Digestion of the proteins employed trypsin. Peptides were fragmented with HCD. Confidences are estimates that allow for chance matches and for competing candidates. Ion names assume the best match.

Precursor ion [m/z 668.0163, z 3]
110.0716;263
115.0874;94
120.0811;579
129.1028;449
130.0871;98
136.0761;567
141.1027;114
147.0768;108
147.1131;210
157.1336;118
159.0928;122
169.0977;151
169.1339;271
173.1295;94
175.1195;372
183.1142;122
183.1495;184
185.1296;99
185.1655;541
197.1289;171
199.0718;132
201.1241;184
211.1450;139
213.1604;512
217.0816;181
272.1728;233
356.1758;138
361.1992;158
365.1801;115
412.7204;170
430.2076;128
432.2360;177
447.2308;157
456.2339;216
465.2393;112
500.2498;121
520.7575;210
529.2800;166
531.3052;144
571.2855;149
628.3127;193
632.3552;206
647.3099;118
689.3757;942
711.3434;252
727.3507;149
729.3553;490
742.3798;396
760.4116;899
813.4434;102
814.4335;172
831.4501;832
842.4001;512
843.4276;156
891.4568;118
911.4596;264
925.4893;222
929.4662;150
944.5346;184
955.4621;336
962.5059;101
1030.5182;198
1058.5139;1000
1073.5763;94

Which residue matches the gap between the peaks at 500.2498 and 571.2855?
Taking the difference yields 71.0357, in agreement with alanine (A), residue mass 71.0371.

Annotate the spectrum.
157.1336 -> int. LA-28; 159.0928 -> W immonium; 173.1295 -> int. LS-28; 175.1195 -> y_1; 183.1142 -> int. LS-18; 185.1296 -> int. LA; 199.0718 -> int. SE-18; 201.1241 -> int. LS; 217.0816 -> int. SE; 356.1758 -> b_7-18^2; 361.1992 -> y_2; 365.1801 -> b_7^2; 412.7204 -> b_8-18^2; 432.2360 -> y_3; 456.2339 -> b_9-18^2; 465.2393 -> b_9^2; 500.2498 -> b_4; 520.7575 -> b_10-18^2; 531.3052 -> y_4; 571.2855 -> b_5; 628.3127 -> b_6; 632.3552 -> y_5; 689.3757 -> y_6; 711.3434 -> b_7-18; 729.3553 -> b_7; 760.4116 -> y_7; 813.4434 -> y_8-18; 831.4501 -> y_8; 911.4596 -> b_9-18; 929.4662 -> b_9; 944.5346 -> y_9; 1030.5182 -> a_10; 1058.5139 -> b_10; 1073.5763 -> y_10

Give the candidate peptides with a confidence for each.
#1 REDVAGTLSELAAGTVAWR (0.99)

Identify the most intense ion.
Peak m/z 1058.5139 -> b_10: the first 10 residues (REDVAGTLSE), charge 1+.

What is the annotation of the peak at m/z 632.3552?
Ion: y_5. m/z: 632.3552. Corresponds to the last 5 residues (TVAWR), charge 1+.

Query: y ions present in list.
y1, y2, y3, y4, y5, y6, y7, y8, y9 and y10.

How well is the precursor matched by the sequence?
The error is -0.4 ppm, given a calculated m/z of 668.0166.